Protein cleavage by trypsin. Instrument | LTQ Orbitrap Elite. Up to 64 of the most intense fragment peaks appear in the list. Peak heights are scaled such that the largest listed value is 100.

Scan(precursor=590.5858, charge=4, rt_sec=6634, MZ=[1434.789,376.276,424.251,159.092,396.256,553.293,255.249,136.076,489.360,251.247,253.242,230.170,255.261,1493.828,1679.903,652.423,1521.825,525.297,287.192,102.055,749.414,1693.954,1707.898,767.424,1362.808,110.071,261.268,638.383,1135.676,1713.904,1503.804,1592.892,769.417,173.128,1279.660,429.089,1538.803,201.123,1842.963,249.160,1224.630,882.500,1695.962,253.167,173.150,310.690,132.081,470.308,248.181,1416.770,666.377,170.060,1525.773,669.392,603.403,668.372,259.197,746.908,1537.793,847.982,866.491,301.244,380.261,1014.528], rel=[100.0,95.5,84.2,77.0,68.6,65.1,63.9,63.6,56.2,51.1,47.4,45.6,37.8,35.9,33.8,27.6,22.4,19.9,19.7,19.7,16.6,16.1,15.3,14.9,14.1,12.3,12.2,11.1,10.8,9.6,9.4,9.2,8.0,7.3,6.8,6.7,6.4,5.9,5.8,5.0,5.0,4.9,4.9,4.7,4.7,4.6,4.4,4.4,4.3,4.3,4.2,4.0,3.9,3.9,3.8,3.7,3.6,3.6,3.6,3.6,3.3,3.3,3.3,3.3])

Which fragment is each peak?
376.28 [y1]; 489.36 [y2]; 652.42 [y3]; 1493.83 [y10]; 1592.89 [y11]; 1693.95 [y12]; 287.19 [b1]; 424.25 [b2]; 553.29 [b3]; 666.38 [b4]; 767.42 [b5]; 866.49 [b6]; 1135.68 [b8]; 1434.79 [b11]; 1521.83 [b12]; 1707.90 [b13]; 749.41 [b5-H2O]; 1416.77 [b11-H2O]; 1503.80 [b12-H2O]; 259.20 [a1]; 396.26 [a2]; 525.30 [a3]; 638.38 [a4]; 1679.90 [a13]; 173.13 [internal-TV-CO]; 201.12 [internal-TV]; 470.31 [internal-TVLR]; 102.06 [immonium E]; 110.07 [immonium H]; 136.08 [immonium Y]; 159.09 [immonium W]; 230.17 [cleaved tag]

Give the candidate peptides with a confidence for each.
[TMT6plex]-GHEITVLRPSDSWYIK[TMT6plex], 0.99

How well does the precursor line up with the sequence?
The calculated value is m/z 590.5848, and the resulting error is +1.7 ppm.

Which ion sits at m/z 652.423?
The signal at m/z 652.423 is annotated y3: the last 3 residues (YIK), charge 1+.

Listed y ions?
y1, y2, y3, y10, y11 and y12.